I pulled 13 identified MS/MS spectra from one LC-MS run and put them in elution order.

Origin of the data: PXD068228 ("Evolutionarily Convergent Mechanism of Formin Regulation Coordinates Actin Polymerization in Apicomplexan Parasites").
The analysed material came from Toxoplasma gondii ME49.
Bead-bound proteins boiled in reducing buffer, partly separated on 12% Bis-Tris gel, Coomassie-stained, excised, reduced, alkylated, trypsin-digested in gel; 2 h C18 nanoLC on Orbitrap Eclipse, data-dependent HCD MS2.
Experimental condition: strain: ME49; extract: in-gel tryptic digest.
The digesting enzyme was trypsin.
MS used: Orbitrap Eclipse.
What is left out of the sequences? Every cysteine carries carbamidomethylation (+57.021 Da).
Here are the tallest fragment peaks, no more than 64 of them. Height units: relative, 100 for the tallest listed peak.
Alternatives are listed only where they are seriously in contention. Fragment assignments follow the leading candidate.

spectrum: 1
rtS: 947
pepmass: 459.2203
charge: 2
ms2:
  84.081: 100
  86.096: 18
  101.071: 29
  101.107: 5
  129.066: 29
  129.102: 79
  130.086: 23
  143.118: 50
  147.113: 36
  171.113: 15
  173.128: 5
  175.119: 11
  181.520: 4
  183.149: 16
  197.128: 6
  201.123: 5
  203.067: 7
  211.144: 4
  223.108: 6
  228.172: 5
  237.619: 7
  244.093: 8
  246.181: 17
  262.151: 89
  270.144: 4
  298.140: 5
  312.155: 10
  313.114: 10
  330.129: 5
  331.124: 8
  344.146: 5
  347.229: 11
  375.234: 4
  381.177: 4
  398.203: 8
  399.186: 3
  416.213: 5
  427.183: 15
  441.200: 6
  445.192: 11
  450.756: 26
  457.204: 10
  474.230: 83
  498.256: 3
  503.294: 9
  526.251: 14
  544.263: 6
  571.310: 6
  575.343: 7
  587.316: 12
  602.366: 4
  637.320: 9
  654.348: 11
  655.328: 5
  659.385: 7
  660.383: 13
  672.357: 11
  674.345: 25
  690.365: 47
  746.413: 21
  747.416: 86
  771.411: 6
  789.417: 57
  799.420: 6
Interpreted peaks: 86.096 = Imm-L/I; 101.071 = a2+; 129.066 = b2+; 175.119 = y1+; 237.619 = y4++; 244.093 = b3+; 262.151 = y2+; 313.114 = b4-H2O+; 331.124 = b4+; 457.204 = y4-NH3+; 474.230 = y4+; 587.316 = y5+; 674.345 = y6+
What it could be:
1. GADSLPDSR, 99%
PTMs: none
Calculated monoisotopic mass: 916.4250 Da
Error: +1.1 ppm
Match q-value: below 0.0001
Protein: cAMP-dependent protein kinase (TGME49_209985, S8GK81)
Precursor neutral mass: 916.426 Da
Apparently also in the isolation window: AVSGVQTVR [z=2] - 171.113 = b2+; 375.234 = y3+; 503.294 = y4+; 602.366 = y5+; 659.385 = y6+; 746.413 = y7+

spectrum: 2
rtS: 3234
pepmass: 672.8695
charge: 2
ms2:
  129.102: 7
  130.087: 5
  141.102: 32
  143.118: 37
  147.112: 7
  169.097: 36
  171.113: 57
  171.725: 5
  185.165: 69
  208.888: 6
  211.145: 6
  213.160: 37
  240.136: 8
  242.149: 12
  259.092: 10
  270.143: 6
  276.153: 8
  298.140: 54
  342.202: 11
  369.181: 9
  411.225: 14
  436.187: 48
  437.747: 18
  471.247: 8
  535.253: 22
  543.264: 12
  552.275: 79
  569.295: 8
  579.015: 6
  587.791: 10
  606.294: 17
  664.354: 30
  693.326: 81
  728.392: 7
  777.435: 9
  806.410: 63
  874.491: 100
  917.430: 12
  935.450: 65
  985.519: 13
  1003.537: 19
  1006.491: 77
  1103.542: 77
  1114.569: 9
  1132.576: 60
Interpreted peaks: 129.102 = y1-H2O+; 130.087 = y1-NH3+; 147.112 = y1+; 185.165 = a2+; 213.160 = b2+; 276.153 = y2+; 342.202 = b3+; 437.747 = y8++; 471.247 = b4+; 664.354 = y6+; 777.435 = y7+; 874.491 = y8+; 985.519 = y9-H2O+; 1003.537 = y9+; 1114.569 = y10-H2O+; 1132.576 = y10+
What it could be:
1. LVEEPISSTLEK, 99%
PTMs: none
Calculated monoisotopic mass: 1343.7184 Da
Error: +4.5 ppm
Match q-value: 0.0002
Protein: Cupin domain-containing protein (TGME49_213040, S8F8V9)
Precursor neutral mass: 1343.724 Da

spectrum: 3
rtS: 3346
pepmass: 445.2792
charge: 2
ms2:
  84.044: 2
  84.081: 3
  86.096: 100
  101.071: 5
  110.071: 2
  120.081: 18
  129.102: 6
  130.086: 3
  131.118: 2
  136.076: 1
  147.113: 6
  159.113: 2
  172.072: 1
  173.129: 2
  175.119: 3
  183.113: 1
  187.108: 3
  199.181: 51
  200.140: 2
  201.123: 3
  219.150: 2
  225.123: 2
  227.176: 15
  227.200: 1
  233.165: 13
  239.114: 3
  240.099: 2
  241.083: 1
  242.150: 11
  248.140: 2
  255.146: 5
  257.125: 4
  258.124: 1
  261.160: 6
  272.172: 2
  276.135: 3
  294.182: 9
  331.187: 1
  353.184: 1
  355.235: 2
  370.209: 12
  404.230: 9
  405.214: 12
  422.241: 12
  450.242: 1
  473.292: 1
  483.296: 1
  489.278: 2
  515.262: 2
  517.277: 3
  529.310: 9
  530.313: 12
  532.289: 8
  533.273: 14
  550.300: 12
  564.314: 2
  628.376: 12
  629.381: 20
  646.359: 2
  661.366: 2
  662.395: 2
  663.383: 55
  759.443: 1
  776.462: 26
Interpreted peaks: 84.044 = Imm-Q-NH3; 84.081 = Imm-K-NH3; 86.096 = Imm-L/I; 101.071 = Imm-Q; 120.081 = Imm-F; 129.102 = y1-H2O+; 130.086 = y1-NH3+; 147.113 = y1+; 199.181 = a2+; 227.176 = b2+; 242.150 = int(LQ); 248.140 = int(QF-CO); 257.125 = int(QQ); 276.135 = int(QF); 294.182 = y2+; 355.235 = int(LLQ); 370.209 = int(LQQ); 404.230 = y3-H2O+; 405.214 = y3-NH3+; 422.241 = y3+; 483.296 = int(LLQQ); 517.277 = int(LQQF); 532.289 = y4-H2O+; 533.273 = y4-NH3+; 550.300 = y4+; 646.359 = y5-NH3+; 663.383 = y5+; 759.443 = y6-NH3+; 776.462 = y6+
What it could be:
1. LLLQQFK, 99%
PTMs: none
Calculated monoisotopic mass: 888.5433 Da
Error: +0.6 ppm
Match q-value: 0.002
Protein: Pyruvate dehydrogenase complex subunit PDH-E3I (PDHE3I, S8GG49)
Precursor neutral mass: 888.544 Da

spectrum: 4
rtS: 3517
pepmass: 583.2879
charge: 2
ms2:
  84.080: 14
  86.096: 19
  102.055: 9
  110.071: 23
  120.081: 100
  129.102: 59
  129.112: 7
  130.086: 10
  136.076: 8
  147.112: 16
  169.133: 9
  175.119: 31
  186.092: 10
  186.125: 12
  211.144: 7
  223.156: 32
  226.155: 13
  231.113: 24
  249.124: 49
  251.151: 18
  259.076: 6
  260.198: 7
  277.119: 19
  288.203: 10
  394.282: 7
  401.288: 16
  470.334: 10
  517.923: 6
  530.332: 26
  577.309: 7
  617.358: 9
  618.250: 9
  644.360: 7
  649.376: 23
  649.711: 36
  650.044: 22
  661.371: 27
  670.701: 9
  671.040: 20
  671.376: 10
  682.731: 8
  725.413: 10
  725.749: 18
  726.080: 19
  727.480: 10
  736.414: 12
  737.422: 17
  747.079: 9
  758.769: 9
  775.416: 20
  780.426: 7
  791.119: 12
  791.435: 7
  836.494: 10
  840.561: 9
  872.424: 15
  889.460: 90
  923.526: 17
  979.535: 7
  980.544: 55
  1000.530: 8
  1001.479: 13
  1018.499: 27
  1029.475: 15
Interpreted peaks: 86.096 = Imm-L/I; 102.055 = Imm-E; 120.081 = Imm-F; 129.112 = Imm-R; 175.119 = y1+; 249.124 = a2+; 277.119 = b2+; 288.203 = y2+; 401.288 = y3+; 530.332 = y4+; 661.371 = y5+; 775.416 = y6+; 872.424 = y7-NH3+; 889.460 = y7+; 1001.479 = y8-NH3+; 1018.499 = y8+
What it could be:
1. FENNMELLR, 99%
PTMs: none
Calculated monoisotopic mass: 1164.5597 Da
Error: +1.3 ppm
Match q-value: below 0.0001
Protein: Uncharacterized protein (TGME49_312420, S8EY22)
Precursor neutral mass: 1164.561 Da

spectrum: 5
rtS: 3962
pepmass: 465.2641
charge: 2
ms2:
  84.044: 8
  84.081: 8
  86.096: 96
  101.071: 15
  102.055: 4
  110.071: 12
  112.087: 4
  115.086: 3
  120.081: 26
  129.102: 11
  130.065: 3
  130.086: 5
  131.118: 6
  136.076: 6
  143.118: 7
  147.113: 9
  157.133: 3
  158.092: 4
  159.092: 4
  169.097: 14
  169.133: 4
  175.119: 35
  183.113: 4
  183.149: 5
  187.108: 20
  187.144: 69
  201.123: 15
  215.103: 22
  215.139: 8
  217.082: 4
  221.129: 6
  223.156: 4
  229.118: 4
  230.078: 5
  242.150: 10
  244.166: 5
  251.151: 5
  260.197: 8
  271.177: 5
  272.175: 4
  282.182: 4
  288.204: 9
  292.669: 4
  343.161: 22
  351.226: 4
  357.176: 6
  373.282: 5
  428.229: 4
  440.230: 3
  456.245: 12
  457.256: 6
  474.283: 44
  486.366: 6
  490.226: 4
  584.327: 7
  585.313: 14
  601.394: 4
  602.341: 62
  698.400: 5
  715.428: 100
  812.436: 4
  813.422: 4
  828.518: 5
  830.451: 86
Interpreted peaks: 84.044 = Imm-Q-NH3; 86.096 = Imm-L/I; 101.071 = Imm-Q; 112.087 = Imm-R-NH3; 158.092 = y1-NH3+; 159.092 = Imm-W; 175.119 = y1+; 187.108 = a2+; 201.123 = int(DI-CO); 215.103 = b2+; 229.118 = int(DI); 242.150 = int(IQ); 271.177 = y2-NH3+; 288.204 = y2+; 357.176 = int(DIQ); 428.229 = int(IQW); 456.245 = b4+; 457.256 = y3-NH3+; 474.283 = y3+; 584.327 = y4-H2O+; 585.313 = y4-NH3+; 602.341 = y4+; 698.400 = y5-NH3+; 715.428 = y5+; 812.436 = y6-H2O+; 813.422 = y6-NH3+; 830.451 = y6+
What it could be:
1. VDIQWIR, 99%
PTMs: none
Calculated monoisotopic mass: 928.5131 Da
Error: +0.6 ppm
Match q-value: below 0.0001
Protein: Uncharacterized protein (TGME49_266435, S8G7E2)
Precursor neutral mass: 928.514 Da
Apparently also in the isolation window: TLNDLLLK [z=2] - 147.113 = y1+; 215.139 = b2+; 260.197 = y2+; 373.282 = y3+; 486.366 = y4+; 601.394 = y5+; 828.518 = y7+

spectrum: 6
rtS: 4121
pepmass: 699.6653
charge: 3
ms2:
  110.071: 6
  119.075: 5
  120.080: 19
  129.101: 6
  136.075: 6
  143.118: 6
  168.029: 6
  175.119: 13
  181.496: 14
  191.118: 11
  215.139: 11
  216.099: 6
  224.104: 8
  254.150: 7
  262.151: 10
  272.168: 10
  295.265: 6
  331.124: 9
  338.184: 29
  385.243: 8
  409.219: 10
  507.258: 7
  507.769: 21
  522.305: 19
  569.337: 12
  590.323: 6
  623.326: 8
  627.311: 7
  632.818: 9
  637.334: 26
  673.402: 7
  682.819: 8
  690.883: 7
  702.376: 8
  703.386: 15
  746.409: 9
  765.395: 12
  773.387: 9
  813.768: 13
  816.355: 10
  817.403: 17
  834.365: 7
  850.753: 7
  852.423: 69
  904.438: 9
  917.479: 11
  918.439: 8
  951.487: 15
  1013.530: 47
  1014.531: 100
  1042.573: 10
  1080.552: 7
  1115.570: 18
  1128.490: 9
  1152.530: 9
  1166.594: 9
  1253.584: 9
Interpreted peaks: 120.080 = Imm-F; 175.119 = y1+; 216.099 = int(SGA); 262.151 = y2+; 331.124 = int(SQD); 409.219 = y3+; 522.305 = y4+; 623.326 = y12-H2O++; 637.334 = y5+; 765.395 = y6+; 816.355 = b11-H2O+; 834.365 = b11+; 852.423 = y7+; 951.487 = y8+; 1128.490 = b15-H2O+; 1166.594 = y11+
What it could be:
1. GSGSSSGGLGSPSGAVSQDIFSR, 90%
PTMs: none
Calculated monoisotopic mass: 2095.9770 Da
Error: -1.4 ppm
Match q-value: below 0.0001
Protein: AP2 domain transcription factor AP2VIII-7 (AP2VIII7, S8F0Y8)
Precursor neutral mass: 2095.974 Da
Apparently also in the isolation window: LGLTPVDETSIPR [z=2] - 385.243 = b4+; 702.376 = y6+; 817.403 = y7+; 1013.530 = y9+

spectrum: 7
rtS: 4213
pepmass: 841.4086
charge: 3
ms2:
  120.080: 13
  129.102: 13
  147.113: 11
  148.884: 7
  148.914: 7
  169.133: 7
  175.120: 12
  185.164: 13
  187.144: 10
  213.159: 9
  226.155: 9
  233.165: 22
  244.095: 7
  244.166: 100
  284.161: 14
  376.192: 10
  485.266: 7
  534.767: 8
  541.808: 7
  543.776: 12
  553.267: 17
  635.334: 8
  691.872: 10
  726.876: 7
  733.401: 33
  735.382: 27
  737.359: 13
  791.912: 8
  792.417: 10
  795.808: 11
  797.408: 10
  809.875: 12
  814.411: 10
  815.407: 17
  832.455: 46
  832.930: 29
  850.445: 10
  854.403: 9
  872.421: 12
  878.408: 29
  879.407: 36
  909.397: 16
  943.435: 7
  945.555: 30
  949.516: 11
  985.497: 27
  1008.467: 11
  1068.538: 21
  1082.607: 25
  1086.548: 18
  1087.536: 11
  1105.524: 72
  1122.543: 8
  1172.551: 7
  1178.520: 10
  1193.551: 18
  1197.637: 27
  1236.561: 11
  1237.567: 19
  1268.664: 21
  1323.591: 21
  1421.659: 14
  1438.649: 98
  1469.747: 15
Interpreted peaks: 120.080 = b3-H2O++; 129.102 = y1-H2O+; 147.113 = y1+; 534.767 = b11-H2O++; 543.776 = b11++; 553.267 = y10++; 872.421 = b9+; 909.397 = y8+; 985.497 = b10+; 1008.467 = y9+; 1068.538 = b11-H2O+; 1086.548 = b11+; 1105.524 = y10+; 1236.561 = y11+; 1268.664 = b13-H2O+; 1323.591 = y12+
What it could be:
1. KGAESVNEGLTISMPVNEETGMTK, 90%
PTMs: none
Calculated monoisotopic mass: 2521.2040 Da
Error: -0.0 ppm
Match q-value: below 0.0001
Protein: Eukaryotic translation initiation factor 3 subunit B (TGME49_222860, A0A125YS99)
Precursor neutral mass: 2521.204 Da

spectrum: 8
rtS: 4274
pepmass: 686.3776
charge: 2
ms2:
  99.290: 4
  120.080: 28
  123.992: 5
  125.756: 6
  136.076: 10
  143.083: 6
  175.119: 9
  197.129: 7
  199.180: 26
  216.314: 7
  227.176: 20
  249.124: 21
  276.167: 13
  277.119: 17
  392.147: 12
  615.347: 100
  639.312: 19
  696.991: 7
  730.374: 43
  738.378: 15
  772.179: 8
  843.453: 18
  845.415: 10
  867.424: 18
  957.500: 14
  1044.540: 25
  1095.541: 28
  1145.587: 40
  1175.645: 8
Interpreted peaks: 175.119 = y1+; 199.180 = a2+; 227.176 = b2+; 276.167 = y2+; 615.347 = y5+; 730.374 = y6+; 843.453 = y7+; 957.500 = y8+; 1044.540 = y9+; 1145.587 = y10+
What it could be:
1. LLTSNIDPLETR, 99%
PTMs: none
Calculated monoisotopic mass: 1370.7405 Da
Error: +0.1 ppm
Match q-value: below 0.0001
Protein: Uncharacterized protein (TGME49_312190, S8ERM9)
Precursor neutral mass: 1370.741 Da

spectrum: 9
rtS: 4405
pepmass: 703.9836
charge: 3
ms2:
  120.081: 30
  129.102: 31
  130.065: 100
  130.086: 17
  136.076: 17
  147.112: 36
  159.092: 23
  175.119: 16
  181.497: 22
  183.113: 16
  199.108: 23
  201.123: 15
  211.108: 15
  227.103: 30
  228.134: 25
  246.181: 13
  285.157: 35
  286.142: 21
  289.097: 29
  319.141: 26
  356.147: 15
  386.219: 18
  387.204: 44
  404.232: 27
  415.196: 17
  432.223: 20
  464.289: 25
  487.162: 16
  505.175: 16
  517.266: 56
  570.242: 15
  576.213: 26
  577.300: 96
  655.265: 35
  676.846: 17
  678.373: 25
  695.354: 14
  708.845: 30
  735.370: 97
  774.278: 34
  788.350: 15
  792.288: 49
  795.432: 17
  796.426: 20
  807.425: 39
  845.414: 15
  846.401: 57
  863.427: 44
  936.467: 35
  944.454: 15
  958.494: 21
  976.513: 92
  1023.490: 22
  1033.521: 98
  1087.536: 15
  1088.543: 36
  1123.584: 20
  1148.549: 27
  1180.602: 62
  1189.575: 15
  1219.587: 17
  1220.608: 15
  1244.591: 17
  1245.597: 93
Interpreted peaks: 120.081 = Imm-F; 129.102 = y1-H2O+; 130.086 = y1-NH3+; 147.112 = y1+; 246.181 = y2+; 286.142 = int(VAD); 289.097 = b2+; 356.147 = int(PEE); 464.289 = y4+; 487.162 = b4-H2O+; 505.175 = b4+; 517.266 = y9++; 570.242 = int(PEEVD); 576.213 = b5+; 678.373 = y6+; 774.278 = b7-H2O+; 792.288 = b7+; 807.425 = y7+; 936.467 = y8+; 1033.521 = y9+; 1148.549 = y10+; 1219.587 = y11+
What it could be:
1. CQSEASEVADPEEVDAFVK, 99%
PTMs: only the fixed ones
Calculated monoisotopic mass: 2108.9208 Da
Error: +3.9 ppm
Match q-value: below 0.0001
Protein: glutamate dehydrogenase (NADP(+)) (TGME49_293180, A0A125YZM4)
Precursor neutral mass: 2108.929 Da
Apparently also in the isolation window: LNGFIQGTPFADK [z=2] - 228.134 = b2+; 285.157 = b3+; 432.223 = b4+; 577.300 = y5+; 735.370 = y7+; 863.427 = y8+; 976.513 = y9+; 1123.584 = y10+; 1180.602 = y11+

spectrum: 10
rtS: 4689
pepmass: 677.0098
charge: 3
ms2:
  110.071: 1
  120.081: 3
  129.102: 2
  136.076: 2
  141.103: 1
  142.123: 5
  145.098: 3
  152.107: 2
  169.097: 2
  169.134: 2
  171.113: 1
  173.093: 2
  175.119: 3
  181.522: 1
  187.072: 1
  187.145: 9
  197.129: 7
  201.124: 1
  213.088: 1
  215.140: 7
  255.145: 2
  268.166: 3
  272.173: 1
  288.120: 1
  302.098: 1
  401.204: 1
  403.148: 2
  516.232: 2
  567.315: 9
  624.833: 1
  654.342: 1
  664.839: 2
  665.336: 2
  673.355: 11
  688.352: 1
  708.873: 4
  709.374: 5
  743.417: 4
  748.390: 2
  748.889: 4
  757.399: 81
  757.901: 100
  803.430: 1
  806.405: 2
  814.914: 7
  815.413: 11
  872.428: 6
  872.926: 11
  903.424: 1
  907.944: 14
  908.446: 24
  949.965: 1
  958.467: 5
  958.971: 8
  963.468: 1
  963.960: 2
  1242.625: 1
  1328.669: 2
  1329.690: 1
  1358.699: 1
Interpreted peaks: 120.081 = Imm-F; 141.103 = int(PA-CO); 145.098 = int(TA-CO); 169.097 = int(PA); 173.093 = int(TA); 175.119 = y1+; 187.072 = int(AD); 187.145 = a2+; 197.129 = b2-H2O+; 213.088 = int(DP); 215.140 = b2+; 255.145 = y2-NH3+; 268.166 = b3-H2O+; 272.173 = y2+; 288.120 = int(TAD); 302.098 = int(ADD); 401.204 = b4+; 403.148 = int(TADD); 516.232 = b5+; 567.315 = y9++; 624.833 = y10++; 664.839 = y11-NH3++; 665.336 = y11-NH3++ isotope; 673.355 = y11++; 708.873 = y12++; 709.374 = y12++ isotope; 743.417 = y6+; 748.390 = y13-H2O++; 748.889 = y13-NH3++; 757.399 = y13++; 757.901 = y13++ isotope; 806.405 = y14-NH3++; 814.914 = y14++; 815.413 = y14++ isotope; 872.428 = y15++; 872.926 = y15++ isotope; 907.944 = y16++; 908.446 = y16++ isotope; 949.965 = y17-NH3++; 958.467 = y17++; 958.971 = y17++ isotope; 1328.669 = y11-NH3+
What it could be:
1. LTADDPAPDFSRPFNLPR, 99%
PTMs: none
Calculated monoisotopic mass: 2028.0065 Da
Error: +0.5 ppm
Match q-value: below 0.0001
Protein: PGAP1 family protein (TGME49_205040, S8GDV6)
Precursor neutral mass: 2028.008 Da

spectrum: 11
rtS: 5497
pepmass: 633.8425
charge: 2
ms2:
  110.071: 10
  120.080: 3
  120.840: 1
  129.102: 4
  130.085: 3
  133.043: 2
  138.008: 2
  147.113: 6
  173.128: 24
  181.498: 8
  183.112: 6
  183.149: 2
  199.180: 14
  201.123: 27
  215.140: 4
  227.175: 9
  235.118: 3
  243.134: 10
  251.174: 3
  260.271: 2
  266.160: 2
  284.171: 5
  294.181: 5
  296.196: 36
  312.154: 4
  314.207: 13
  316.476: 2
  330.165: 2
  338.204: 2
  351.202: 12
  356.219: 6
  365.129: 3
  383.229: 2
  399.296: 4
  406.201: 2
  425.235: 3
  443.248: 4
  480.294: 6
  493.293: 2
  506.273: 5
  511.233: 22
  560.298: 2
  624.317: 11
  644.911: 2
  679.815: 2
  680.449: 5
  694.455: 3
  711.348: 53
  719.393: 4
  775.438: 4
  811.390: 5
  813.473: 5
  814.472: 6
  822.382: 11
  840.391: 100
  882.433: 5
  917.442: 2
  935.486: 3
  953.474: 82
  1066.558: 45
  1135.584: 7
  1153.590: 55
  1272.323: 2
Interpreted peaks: 120.080 = Imm-F; 129.102 = y1-H2O+; 130.085 = y1-NH3+; 133.043 = Imm-C(cam); 147.113 = y1+; 173.128 = a2+; 183.112 = b2-H2O+; 199.180 = int(LL-CO); 201.123 = b2+; 215.140 = int(LE-CO); 227.175 = int(LL); 243.134 = int(LE); 294.181 = y2+; 296.196 = b3-H2O+; 312.154 = int(LES-H2O); 314.207 = b3+; 330.165 = int(LES); 338.204 = int(LLE-H2O); 351.202 = y3+; 356.219 = int(LLE); 365.129 = int(CGF); 443.248 = int(SLLE); 511.233 = y4+; 624.317 = y5+; 711.348 = y6+; 822.382 = y7-H2O+; 840.391 = y7+; 953.474 = y8+; 1066.558 = y9+; 1135.584 = y10-H2O+; 1153.590 = y10+
What it could be:
1. ISLLESLCGFK, 99%
PTMs: only the fixed ones
Calculated monoisotopic mass: 1265.6690 Da
Error: +1.2 ppm
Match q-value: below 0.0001
Protein: DnaJ family chaperone, putative (TGME49_311240, A0A125YKU4)
Precursor neutral mass: 1265.670 Da
Apparently also in the isolation window: TPLAQANDAVLELIMHPHVPVHK [z=4] - 284.171 = y2+; 383.229 = b4+; 480.294 = y4+; 811.390 = b8+; 813.473 = y7+; 882.433 = b9+

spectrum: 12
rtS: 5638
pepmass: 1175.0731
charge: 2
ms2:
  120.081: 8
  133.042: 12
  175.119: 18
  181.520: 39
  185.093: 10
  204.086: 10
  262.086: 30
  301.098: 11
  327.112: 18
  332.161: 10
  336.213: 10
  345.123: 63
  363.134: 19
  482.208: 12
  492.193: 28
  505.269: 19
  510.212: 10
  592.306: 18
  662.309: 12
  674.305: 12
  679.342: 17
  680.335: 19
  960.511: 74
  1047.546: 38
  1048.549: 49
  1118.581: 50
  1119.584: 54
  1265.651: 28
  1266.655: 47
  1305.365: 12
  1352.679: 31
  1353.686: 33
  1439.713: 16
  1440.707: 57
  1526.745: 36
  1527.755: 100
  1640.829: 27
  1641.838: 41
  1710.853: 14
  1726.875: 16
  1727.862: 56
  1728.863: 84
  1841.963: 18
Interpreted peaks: 120.081 = Imm-F; 133.042 = a1+; 175.119 = y1+; 185.093 = int(SP); 262.086 = b2+; 345.123 = b3-H2O+; 363.134 = b3+; 492.193 = b4-H2O+; 505.269 = y5+; 592.306 = y6+; 662.309 = y7-NH3+; 679.342 = y7+; 960.511 = y10+; 1047.546 = y11+; 1048.549 = y11+ isotope; 1118.581 = y12+; 1119.584 = y12+ isotope; 1265.651 = y13+; 1352.679 = y14+; 1353.686 = y14+ isotope; 1439.713 = y15+; 1526.745 = y16+; 1726.875 = y18+
What it could be:
1. CTTFLSLSSSFASPALSSSATAR, 99%
PTMs: only the fixed ones
Calculated monoisotopic mass: 2348.1318 Da
Error: -0.1 ppm
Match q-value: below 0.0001
Protein: Regulator of chromosome condensation RCC1 (TGME49_213900, A0A125YSM6)
Precursor neutral mass: 2348.132 Da

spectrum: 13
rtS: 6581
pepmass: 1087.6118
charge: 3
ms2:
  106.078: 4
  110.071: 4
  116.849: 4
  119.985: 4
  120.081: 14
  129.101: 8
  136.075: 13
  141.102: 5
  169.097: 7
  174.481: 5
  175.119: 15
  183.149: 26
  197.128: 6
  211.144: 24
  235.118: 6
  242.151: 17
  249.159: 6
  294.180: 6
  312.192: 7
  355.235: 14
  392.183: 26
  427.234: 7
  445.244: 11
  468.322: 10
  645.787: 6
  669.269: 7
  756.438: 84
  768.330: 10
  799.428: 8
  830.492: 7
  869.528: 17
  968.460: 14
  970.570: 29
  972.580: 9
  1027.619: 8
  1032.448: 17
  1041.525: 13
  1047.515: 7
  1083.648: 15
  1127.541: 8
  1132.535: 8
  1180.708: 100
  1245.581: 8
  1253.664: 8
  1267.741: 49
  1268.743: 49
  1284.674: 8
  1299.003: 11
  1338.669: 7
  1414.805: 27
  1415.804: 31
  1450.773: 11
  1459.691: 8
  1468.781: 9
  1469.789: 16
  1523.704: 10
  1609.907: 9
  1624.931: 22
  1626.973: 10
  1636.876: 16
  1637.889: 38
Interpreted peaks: 110.071 = Imm-H; 120.081 = Imm-F; 141.102 = int(PA-CO); 169.097 = int(PA); 175.119 = y1+; 183.149 = int(PL-CO); 197.128 = int(PV); 211.144 = int(PL); 235.118 = int(PH); 242.151 = b3+; 294.180 = int(PLT-H2O); 312.192 = int(PLT); 355.235 = b4+; 445.244 = int(PLFS); 468.322 = b5+; 756.438 = y7+; 830.492 = b8+; 869.528 = y8+; 970.570 = y9+; 1083.648 = b11+; 1180.708 = y11+; 1414.805 = y13+; 1415.804 = y13+ isotope; 1450.773 = b16-H2O+; 1468.781 = b16+; 1469.789 = b16+ isotope; 1624.931 = y15+; 1636.876 = b18+
What it could be:
1. GALLLQPHPVGSPGGSPAPLFSPLTLPVNAVTR, 90%
PTMs: none
Calculated monoisotopic mass: 3259.8081 Da
Error: +1.7 ppm
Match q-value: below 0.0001
Protein: Uncharacterized protein (TGME49_221690, S8GJH8)
Precursor neutral mass: 3259.814 Da